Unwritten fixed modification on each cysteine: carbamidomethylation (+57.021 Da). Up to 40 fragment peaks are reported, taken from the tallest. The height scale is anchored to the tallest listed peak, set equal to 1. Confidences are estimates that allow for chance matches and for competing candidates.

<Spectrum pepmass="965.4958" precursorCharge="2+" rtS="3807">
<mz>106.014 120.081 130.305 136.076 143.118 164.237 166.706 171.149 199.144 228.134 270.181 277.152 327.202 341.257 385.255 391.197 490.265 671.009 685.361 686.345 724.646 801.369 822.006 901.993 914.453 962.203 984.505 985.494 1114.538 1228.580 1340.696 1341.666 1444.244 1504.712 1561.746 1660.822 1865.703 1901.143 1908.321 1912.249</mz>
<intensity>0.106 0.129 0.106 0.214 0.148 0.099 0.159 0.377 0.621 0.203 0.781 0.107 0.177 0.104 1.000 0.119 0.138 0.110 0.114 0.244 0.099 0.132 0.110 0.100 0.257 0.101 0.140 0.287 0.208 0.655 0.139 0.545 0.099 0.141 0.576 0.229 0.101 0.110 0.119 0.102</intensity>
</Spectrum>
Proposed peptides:
- VVAVGYINEAIDEGN[Deamidated]PLR: 0.99
Modified residues: deamidation on N15
Matched intensity: 72%
From protein: Ras GTPase-activating-like protein IQGAP2 (IQGAP2, Q13576)
Residues: 454-471
Organism: Homo sapiens
Measured neutral mass: 1928.977 Da
Identified fragments: 385.26 is y3 +PLR; 686.35 is y6 +EGN[Deamidated]; 801.37 is y7 +D; 914.45 is y8 +I; 985.49 is y9 +A; 1114.54 is y10 +E; 1228.58 is y11 +N; 1341.67 is y12 +I; 1561.75 is y14 +GY; 1660.82 is y15 +V; 199.14 is b2 +VV; 270.18 is b3 +A; 171.15 is a2; 228.13 is int(IN); 277.15 is int(YI); 327.20 is int(VAVG); 391.20 is int(YIN); 136.08 is imm(Y)

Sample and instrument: Source species: Homo sapiens. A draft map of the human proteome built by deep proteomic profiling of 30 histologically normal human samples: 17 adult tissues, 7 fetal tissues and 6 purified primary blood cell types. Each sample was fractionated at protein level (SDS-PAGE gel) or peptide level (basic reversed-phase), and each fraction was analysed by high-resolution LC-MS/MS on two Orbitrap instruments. Experimental condition: clinical group: histologically normal; time: adult; material: liver; extract: basic reversed-phase peptide fractionation; method: basic reversed-phase fractionation, LTQ Orbitrap Velos; fraction: 22. The enzyme used for digestion was trypsin. The peptide ions were fragmented by HCD.